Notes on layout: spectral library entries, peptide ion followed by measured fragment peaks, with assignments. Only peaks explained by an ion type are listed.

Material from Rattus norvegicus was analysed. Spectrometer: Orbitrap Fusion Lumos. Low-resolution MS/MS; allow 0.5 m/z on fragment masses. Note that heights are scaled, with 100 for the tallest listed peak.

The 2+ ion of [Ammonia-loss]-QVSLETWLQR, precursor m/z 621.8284
    175.1 44 <y1>
    211.1 20 <b2>
    298.0 23 <b3>
    303.0 24 <y2>
    416.2 30 <y3>
    602.3 46 <y4>
    703.3 91 <y5>
    704.4 39 <y5 13C>
    832.3 100 <y6>
    833.3 25 <y6 13C>
Conf.: 99%

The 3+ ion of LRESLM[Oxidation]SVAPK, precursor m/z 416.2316
    129.1 65 <y1-H2O>
    136.0 25 <b2 2+>
    147.1 42 <y1>
    158.1 60 <y3 2+>
    226.1 31 <y2-H2O>
    244.1 100 <y2>
    252.2 27 <b2-H2O>
    270.1 21 <b2>
    315.2 42 <y3>
    371.2 24 <a3>
    381.2 34 <y7 2+>
    399.2 64 <b3>
    486.2 52 <b4>
    501.3 22 <y5>
    599.3 50 <b5>
Conf.: 99%